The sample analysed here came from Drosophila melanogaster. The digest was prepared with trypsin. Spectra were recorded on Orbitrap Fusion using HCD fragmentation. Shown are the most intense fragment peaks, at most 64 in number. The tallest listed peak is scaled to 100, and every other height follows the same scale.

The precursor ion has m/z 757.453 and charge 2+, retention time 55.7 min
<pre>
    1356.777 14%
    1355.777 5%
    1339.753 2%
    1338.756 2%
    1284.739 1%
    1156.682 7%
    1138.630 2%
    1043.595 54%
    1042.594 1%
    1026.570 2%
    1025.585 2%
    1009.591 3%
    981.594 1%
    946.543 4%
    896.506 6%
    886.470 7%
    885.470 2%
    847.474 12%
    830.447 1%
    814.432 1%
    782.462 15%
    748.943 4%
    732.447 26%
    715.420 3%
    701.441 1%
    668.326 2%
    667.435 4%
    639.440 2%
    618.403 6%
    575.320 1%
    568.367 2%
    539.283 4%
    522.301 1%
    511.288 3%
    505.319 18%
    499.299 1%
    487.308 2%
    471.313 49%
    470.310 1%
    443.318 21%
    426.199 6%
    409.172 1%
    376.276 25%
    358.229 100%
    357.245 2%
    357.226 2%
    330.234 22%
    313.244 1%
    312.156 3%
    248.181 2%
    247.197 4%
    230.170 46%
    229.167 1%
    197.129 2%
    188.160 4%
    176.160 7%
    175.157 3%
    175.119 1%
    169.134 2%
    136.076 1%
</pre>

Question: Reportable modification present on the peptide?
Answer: Yes. Modification entry: a TMT 6/10/11-plex tag on the N-terminus and a TMT 6/10/11-plex tag on K9.

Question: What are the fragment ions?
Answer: {"169.134": "PV-CO internal", "197.129": "PV internal", "230.170": "cleaved tag", "312.156": "PVD internal", "330.234": "a1+", "358.229": "b1+", "376.276": "y1+", "426.199": "PVDN internal", "443.318": "a2+", "471.313": "b2+", "487.308": "y2-H2O+", "505.319": "y2+", "522.301": "y7++", "539.283": "PVDNI internal", "568.367": "b3+", "618.403": "y3+", "639.440": "a4+", "667.435": "b4+", "668.326": "PVDNIE internal", "715.420": "y4-NH3+", "732.447": "y4+", "748.943": "p-NH3++", "782.462": "b5+", "830.447": "y5-NH3+", "847.474": "y5+", "896.506": "b6+", "946.543": "y6+", "981.594": "a7+", "1009.591": "b7+", "1025.585": "y7-H2O+", "1026.570": "y7-NH3+", "1043.595": "y7+", "1138.630": "b8+", "1156.682": "y8+"}

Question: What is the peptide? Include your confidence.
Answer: (tmt)-QIPVDNIEK(tmt)
Chance of being right: 0.99
Alternative assignments: none

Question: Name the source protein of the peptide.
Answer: Materazzi (mat, Q9W0L3), residues 53 to 61 (not unique: other genes encoding it, 1).

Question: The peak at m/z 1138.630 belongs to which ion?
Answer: The peak at m/z 1138.630 is the ion b8+, which here means the first 8 residues (QIPVDNIE), charge 1+.